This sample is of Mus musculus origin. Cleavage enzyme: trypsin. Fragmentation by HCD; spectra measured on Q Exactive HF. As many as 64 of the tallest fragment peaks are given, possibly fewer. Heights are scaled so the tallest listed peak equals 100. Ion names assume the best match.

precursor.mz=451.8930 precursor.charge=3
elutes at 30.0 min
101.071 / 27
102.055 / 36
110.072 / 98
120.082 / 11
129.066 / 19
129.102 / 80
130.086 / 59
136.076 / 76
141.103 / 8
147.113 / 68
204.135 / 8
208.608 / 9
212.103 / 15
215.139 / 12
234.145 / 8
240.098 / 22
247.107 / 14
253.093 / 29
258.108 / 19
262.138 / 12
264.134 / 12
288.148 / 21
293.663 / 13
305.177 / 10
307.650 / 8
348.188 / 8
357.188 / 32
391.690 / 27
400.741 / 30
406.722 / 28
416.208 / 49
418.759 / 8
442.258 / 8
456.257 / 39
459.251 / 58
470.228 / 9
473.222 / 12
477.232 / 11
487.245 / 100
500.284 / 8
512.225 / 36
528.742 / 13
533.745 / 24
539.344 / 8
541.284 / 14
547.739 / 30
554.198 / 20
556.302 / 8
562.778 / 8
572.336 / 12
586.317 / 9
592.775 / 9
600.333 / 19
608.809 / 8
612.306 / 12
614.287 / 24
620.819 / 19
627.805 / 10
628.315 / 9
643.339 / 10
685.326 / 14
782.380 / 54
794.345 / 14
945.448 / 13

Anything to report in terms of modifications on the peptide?
Modifications to report: none.

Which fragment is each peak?
H immonium 110.072
y1-H2O 129.102
y1 147.113
y1-NH3 130.086
b8²⁺ 512.225
y7²⁺ 400.741
b9²⁺ 547.739
b2 253.093
Q immonium 101.071
b4 554.198
y10²⁺ 608.809

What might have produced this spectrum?
HDWDQRANALK 99%
Further peaks fit a co-eluting peptide: RMQALEQYPAHENSK (4+), giving y2 234.145, b2 288.148, y3 348.188, b3 416.208, y4 477.232, b4 487.245, b5 600.333, y5 614.287, y6 685.326, y7 782.380, y8 945.448